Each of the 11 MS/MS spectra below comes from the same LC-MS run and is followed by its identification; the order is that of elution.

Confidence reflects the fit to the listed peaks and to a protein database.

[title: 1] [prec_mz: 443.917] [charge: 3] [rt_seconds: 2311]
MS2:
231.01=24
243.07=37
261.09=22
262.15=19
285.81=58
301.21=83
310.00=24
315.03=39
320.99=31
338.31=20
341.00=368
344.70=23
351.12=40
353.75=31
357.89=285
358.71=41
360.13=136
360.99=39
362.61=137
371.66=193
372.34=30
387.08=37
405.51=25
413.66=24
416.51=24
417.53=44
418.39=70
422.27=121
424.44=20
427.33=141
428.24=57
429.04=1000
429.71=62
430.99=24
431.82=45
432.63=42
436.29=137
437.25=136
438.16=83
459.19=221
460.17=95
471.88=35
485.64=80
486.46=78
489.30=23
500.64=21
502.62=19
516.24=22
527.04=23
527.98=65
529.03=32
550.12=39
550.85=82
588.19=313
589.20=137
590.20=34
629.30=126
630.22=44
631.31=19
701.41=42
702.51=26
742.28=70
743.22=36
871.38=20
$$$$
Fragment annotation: y2 +NK at 261.09 | y3 +V at 360.13 | y4 +V at 459.19 | y5 +E at 588.19 | y6 +L at 701.41 | y6++ at 351.12 | b2 +TE at 231.01 | b3 +R at 387.08 | b4 +E at 516.24 | b5 +L at 629.30 | b6 +L at 742.28 | b6++ at 371.66 | b7 +E at 871.38 | b7++ at 436.29 | b8++ +V at 485.64 | y2-H2O at 243.07 | b6-H2O++ at 362.61 | b7-H2O++ at 427.33 | y3 M+1 at 360.99 | y4 M+1 at 460.17 | y5 M+1 at 589.20 | b5 M+1 at 630.22 | b6 M+1 at 743.22
Peptide call: TERELLEVVNK
Confidence: 0.99
Theoretical neutral mass: 1328.7300 Da

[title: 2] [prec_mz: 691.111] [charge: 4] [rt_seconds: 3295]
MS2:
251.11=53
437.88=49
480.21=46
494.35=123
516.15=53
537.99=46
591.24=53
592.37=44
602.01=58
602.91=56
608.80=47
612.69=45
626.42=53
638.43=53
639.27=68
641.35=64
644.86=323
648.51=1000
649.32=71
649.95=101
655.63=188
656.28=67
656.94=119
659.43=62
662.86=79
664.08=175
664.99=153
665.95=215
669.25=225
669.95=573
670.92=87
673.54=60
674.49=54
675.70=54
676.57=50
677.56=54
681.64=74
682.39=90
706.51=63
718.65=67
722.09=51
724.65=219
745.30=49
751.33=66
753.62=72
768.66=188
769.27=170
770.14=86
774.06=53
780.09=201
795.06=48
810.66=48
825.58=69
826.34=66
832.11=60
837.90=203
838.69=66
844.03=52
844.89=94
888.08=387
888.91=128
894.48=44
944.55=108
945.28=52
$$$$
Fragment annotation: y10++ at 649.95 | y11++ +L at 706.51 | y12++ +F at 780.09 | y13++ +E at 844.89 | y14++ +S at 888.08 | y15++ +L at 944.55 | y17+++ +PW at 724.65 | y20+++ +KPD at 837.90 | b2 +IH at 251.11 | b5 +KPD at 591.24 | b8++ +PWL at 494.35
Peptide call: IHKPDPWLSEFLSQYRETHHIK
Confidence: 0.90
Theoretical neutral mass: 2760.4136 Da

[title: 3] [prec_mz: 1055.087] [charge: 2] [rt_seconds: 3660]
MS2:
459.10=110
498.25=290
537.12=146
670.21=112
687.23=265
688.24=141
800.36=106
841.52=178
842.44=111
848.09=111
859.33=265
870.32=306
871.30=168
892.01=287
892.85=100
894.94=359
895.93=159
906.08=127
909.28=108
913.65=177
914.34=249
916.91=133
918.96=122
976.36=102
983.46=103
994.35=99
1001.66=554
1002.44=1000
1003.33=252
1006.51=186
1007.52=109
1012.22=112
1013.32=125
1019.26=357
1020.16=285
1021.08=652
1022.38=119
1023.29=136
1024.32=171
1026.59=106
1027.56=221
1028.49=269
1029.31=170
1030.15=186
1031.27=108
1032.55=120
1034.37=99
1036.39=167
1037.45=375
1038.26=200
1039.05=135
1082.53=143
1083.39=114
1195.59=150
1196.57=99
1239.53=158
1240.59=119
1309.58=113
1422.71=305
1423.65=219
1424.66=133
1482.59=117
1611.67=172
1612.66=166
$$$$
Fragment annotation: y6 at 687.23 | y7 +L at 800.36 | y8 +N at 914.34 | y9 +I at 1027.56 | y11 +LV at 1239.53 | y15 at 1611.67 | b4 at 498.25 | b8 at 870.32 | b9 +L at 983.46 | b10 +V at 1082.53 | b11 +I at 1195.59 | b12 +N at 1309.58 | b13 +L at 1422.71 | y4-NH3 at 459.10 | y6-NH3 at 670.21 | b5-H2O at 537.12 | y6 M+1 at 688.24 | b8 M+1 at 871.30 | b10 M+1 at 1083.39 | b11 M+1 at 1196.57 | y11 M+1 at 1240.59 | b13 M+1 at 1423.65 | y15 M+1 at 1612.66
Peptide call: LIRDGSIDLVINLPNNNTK
Confidence: 0.90
Theoretical neutral mass: 2108.1590 Da

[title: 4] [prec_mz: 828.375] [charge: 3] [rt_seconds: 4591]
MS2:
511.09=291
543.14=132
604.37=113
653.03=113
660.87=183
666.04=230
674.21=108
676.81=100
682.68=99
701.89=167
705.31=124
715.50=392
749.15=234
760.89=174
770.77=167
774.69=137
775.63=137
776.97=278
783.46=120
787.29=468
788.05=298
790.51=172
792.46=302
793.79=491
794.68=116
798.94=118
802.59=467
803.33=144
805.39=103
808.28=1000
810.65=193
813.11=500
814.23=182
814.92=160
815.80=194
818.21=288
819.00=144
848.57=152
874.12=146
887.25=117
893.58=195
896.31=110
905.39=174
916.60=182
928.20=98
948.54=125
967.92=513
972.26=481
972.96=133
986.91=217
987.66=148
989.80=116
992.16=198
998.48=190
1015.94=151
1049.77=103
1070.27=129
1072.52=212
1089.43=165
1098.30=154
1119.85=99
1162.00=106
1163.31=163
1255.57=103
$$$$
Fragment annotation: y4 at 511.09 | y5 +Y at 674.21 | y6 +L at 787.29 | y16++ at 998.48 | b7 at 805.39 | b10++ +C(+57.02)NQ at 604.37 | b11++ +L at 660.87 | b15++ at 905.39 | b16++ +Y at 986.91
Peptide call: FRSPDDSC(+57.02)NQLTQFLYGFC(+57.02)K
Confidence: 0.99
Theoretical neutral mass: 2482.1046 Da

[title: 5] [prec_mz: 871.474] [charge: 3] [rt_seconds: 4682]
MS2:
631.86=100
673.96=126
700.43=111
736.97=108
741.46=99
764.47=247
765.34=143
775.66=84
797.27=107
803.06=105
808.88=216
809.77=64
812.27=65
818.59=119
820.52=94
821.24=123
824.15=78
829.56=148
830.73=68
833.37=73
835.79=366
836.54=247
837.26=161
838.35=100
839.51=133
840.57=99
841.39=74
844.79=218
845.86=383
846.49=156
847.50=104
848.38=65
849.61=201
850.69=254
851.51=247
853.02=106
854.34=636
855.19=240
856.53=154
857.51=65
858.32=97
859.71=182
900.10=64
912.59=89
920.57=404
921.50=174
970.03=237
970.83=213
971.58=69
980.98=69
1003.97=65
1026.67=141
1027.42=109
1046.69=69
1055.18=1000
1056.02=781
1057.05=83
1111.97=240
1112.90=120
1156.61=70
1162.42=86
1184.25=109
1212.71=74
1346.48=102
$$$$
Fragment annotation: y10++ at 631.86 | y11++ +H at 700.43 | y13++ +GA at 764.47 | y14++ +L at 821.24 | y15++ +A at 856.53 | y16++ +Q at 920.57 | y17++ +V at 970.03 | y18++ +L at 1026.67 | y19++ +G at 1055.18 | y20++ +I at 1111.97 | y21++ +T at 1162.42 | y22++ +T at 1212.71 | b19++ at 980.98
Peptide call: STTTIGLVQALGAHLRQNVFAC(+57.02)VR
Confidence: 0.99
Theoretical neutral mass: 2611.4017 Da

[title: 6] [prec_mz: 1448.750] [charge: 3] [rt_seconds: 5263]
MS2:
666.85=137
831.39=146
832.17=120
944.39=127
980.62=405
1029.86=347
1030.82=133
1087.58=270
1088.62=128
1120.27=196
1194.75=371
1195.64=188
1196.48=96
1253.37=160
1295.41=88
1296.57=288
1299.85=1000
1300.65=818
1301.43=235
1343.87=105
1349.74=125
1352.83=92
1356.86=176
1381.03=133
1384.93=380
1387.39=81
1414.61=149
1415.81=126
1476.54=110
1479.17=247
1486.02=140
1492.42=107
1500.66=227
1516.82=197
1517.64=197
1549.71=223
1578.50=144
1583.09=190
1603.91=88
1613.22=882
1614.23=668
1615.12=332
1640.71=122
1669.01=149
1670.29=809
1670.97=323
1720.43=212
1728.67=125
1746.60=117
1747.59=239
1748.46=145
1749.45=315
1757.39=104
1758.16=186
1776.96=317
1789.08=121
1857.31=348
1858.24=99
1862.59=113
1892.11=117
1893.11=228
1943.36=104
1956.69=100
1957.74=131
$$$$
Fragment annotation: y7 at 831.39 | y17++ at 980.62 | y19++ +DV at 1087.58 | y21++ +TL at 1194.75 | y23++ +PI at 1299.85 | y26++ +QC(+57.02)L at 1500.66 | y28++ +PQ at 1613.22 | y29++ +N at 1670.29 | y34++ at 1892.11 | y35+++ +T at 1295.41 | y36+++ +Y at 1349.74 | b19++ at 1029.86 | b32++ at 1757.39 | b34++ +PL at 1862.59 | y28-H2O++ at 1603.91 | b26-H2O++ at 1384.93
Peptide call: LALYTAC(+57.02)GGVNPQQC(+57.02)LPITLDVGTENEELLKDPLYIGLR
Confidence: 0.90
Theoretical neutral mass: 4343.2181 Da

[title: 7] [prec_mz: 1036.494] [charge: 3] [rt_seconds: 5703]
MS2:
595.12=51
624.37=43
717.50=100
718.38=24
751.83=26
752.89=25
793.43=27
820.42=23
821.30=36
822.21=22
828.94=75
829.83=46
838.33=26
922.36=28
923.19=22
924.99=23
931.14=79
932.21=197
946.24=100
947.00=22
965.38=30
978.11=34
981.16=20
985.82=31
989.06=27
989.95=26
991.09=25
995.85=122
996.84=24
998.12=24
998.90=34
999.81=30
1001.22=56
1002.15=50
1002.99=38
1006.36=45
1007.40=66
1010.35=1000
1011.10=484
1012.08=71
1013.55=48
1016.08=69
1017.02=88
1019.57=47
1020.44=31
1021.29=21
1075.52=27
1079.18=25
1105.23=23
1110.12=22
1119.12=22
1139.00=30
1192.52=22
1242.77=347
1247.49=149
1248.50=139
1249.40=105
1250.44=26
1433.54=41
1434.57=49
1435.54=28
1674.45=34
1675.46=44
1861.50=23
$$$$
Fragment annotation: y11 at 1247.49 | y11++ at 624.37 | y12++ +W at 717.50 | y17++ at 998.12 | b15++ at 931.14 | y11 M+1 at 1248.50
Peptide call: YFAETMEQLQNFTAWPDDVLISTYPK
Confidence: 0.90
Theoretical neutral mass: 3106.4634 Da

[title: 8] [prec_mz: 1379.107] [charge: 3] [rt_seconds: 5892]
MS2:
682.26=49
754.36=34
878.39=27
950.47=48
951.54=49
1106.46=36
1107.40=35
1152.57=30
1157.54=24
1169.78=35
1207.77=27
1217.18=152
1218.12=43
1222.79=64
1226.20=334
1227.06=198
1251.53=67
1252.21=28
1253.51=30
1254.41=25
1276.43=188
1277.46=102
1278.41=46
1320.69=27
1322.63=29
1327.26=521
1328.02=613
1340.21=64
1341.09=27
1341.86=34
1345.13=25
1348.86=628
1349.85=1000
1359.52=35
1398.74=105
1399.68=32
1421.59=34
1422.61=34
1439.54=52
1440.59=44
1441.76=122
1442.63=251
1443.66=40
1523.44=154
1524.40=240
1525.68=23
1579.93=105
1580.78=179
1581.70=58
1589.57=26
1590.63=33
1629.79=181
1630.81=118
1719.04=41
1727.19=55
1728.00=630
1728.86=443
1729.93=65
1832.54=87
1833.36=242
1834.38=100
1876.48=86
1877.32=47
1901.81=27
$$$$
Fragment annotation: y7 at 754.36 | y10 +SQH at 1106.46 | y12 +TL at 1320.69 | y26++ at 1348.86 | y27++ +V at 1398.74 | y28++ +S at 1441.76 | y29++ +Y at 1523.44 | y31++ +VL at 1629.79 | y35++ at 1832.54 | y36++ +S at 1876.48 | b7 at 682.26 | b9 +PV at 878.39 | b27-H2O++ at 1349.85 | y30++ or a16 at 1579.93
Peptide call: VADVSPIPVVLYSVPANTGLELPVDAVVTLSQHPNIIGLK
Confidence: 0.90
Theoretical neutral mass: 4134.2980 Da

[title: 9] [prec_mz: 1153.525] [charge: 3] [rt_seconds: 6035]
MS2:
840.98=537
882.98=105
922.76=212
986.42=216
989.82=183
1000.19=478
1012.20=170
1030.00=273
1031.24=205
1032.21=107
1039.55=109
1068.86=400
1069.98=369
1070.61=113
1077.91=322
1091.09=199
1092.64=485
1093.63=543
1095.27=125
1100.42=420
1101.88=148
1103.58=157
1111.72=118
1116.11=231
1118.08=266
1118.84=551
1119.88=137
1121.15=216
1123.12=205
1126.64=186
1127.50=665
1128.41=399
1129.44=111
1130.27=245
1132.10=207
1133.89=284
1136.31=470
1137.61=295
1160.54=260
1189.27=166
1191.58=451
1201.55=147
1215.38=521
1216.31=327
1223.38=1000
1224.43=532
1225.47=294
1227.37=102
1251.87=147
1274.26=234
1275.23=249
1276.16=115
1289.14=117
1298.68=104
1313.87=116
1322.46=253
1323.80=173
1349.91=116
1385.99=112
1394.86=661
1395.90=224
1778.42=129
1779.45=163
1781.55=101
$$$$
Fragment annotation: y9 at 1126.64 | y10 +P at 1223.38 | y11 +V at 1322.46 | y14++ +PNF at 840.98 | y15++ +Y at 922.76 | y18++ +PED at 1092.64 | y20++ +PF at 1215.38 | y23++ +PDF at 1394.86 | b7 at 882.98 | b8 +F at 1030.00 | b10 +PF at 1274.26 | b14 at 1778.42 | b17++ +PNF at 1068.86 | b18++ +V at 1118.84 | b22++ at 1323.80 | y8 or b8-H2O at 1012.20 | y10 M+1 at 1224.43 | b14 M+1 at 1779.45
Peptide call: EMSC(+57.02)YPDFPFPEDYPNFVPNSLFLEYLK
Confidence: 0.90
Theoretical neutral mass: 3457.5563 Da

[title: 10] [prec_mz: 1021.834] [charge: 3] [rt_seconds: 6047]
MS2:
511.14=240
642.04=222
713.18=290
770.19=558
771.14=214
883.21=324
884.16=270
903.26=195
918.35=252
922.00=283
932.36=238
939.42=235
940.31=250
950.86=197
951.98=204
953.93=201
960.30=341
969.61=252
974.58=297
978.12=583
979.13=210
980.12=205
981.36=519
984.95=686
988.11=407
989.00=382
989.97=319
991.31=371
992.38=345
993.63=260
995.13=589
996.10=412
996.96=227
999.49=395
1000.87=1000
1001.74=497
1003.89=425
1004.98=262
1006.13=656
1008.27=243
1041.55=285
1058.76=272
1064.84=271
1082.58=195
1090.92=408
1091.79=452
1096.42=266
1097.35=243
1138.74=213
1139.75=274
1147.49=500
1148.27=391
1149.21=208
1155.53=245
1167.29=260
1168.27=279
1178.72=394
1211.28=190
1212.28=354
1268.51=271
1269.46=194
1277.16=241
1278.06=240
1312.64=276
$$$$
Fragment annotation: y4 at 511.14 | y6 +AM at 713.18 | y7 +G at 770.19 | y8 +I at 883.21 | y10 +NV at 1096.42 | b19++ at 984.95 | b21++ +NV at 1090.92 | b22++ +I at 1147.49 | b25++ +GAM at 1277.16 | b22-H2O++ at 1138.74 | b20++ or a10 at 1041.55 | b23-H2O++ or y11 at 1167.29 | y7 M+1 at 771.14
Peptide call: AMAEVGHFEPVSQVVESVANVIGAMC(+57.02)FGK
Confidence: 0.90
Theoretical neutral mass: 3062.4664 Da

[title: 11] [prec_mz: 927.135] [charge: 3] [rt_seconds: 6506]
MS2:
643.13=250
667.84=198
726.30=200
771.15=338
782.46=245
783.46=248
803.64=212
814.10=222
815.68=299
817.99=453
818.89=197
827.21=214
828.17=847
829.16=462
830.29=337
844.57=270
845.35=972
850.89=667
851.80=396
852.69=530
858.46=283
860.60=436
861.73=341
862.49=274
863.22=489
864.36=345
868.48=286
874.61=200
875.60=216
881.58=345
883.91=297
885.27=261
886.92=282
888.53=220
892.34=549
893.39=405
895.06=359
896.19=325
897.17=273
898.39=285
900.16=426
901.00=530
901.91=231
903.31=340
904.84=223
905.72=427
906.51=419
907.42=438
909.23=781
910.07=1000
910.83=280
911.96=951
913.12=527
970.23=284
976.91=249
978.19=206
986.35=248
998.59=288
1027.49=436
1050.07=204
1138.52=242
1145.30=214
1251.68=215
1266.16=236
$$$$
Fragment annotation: y5 at 643.13 | y6 +Q at 771.15 | y7 +G at 828.17 | y18++ at 892.34 | b15 at 1138.52 | b16 +L at 1251.68 | b20++ at 782.46 | b21++ +A at 817.99 | y7 M+1 at 829.16
Peptide call: SAAPGGGSVAAAVAALGAALASMVGQM(+15.99)TYGR
Confidence: 0.90
Theoretical neutral mass: 2778.3793 Da

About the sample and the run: Sample conditions: material: liver. Digest: trypsin. Spectra were acquired by CID fragmentation. The fragment scans are low resolution (about ±0.5 m/z).